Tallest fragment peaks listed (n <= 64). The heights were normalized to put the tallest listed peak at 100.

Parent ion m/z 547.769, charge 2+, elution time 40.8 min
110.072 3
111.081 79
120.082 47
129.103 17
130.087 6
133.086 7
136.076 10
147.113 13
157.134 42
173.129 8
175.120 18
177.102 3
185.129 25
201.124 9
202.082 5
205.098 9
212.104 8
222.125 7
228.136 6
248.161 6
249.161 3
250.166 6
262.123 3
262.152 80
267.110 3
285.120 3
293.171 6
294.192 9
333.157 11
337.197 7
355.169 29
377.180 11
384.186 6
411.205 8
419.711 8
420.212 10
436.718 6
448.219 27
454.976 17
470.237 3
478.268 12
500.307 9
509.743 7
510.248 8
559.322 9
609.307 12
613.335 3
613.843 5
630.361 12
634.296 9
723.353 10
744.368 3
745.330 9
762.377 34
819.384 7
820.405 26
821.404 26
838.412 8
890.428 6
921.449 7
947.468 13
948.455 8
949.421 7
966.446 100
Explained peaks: y1+ +R at 175.120, y2+ +S at 262.152, y3+ +D at 377.180, y4+ +A at 448.219, y5+ +W at 634.296, y7+ +GQ at 819.384, y8+ +F at 966.446, y6-NH3+ at 745.330, y8-NH3+ at 949.421, b4-H2O++ at 222.125, internal FGQ at 333.157, immonium F at 120.082
Top hit: KFGQWADSR [0.90]
Modifications: none | Calculated mass: 1093.5305 Da | Cleavages seen: 7 of 8 | Neutral mass: 1093.523 Da | Residues whose order the peaks leave open: G3-Q4

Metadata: Species: Homo sapiens. Fragmented using HCD.